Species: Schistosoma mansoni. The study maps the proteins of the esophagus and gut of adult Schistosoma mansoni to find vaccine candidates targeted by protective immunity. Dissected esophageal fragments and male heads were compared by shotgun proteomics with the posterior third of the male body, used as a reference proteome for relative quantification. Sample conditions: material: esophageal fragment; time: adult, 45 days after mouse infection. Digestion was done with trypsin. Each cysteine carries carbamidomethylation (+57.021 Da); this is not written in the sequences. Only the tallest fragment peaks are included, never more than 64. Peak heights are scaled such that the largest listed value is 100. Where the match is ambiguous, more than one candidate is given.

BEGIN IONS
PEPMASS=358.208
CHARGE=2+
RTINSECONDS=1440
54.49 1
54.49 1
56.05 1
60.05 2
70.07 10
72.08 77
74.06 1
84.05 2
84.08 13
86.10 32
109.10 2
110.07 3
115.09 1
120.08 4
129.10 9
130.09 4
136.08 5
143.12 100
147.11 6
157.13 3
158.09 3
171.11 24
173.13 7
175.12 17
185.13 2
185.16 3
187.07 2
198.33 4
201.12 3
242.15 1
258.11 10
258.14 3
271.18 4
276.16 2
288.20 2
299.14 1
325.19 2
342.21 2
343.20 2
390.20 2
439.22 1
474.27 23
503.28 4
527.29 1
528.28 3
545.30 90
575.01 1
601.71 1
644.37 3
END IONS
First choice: AVADAIR
Probability: 98%
Modifications: none
Chemical formula: C30H54N10O10
Calculated monoisotopic mass: 714.4024 Da
Cleavages seen: 5 of 6
Protein match: T-complex protein 1 subunit delta (G4VHD9)
Residues: 41-47
Neutral mass: 714.401 Da
Residues whose order the peaks leave open: D4-A5
Labelled peaks: Imm-V at 72.08, Imm-L/I at 86.10, a2 at 143.12, int AI-CO at 157.13, y1-NH3 at 158.09, b2 at 171.11, y1 at 175.12, int AI at 185.13, int AD at 187.07, b3 at 242.15, int ADA at 258.11, y2-NH3 at 271.18, y2 at 288.20, y3-NH3 at 342.21, y4 at 474.27, y5-H2O at 527.29, y5-NH3 at 528.28, y5 at 545.30, y6 at 644.37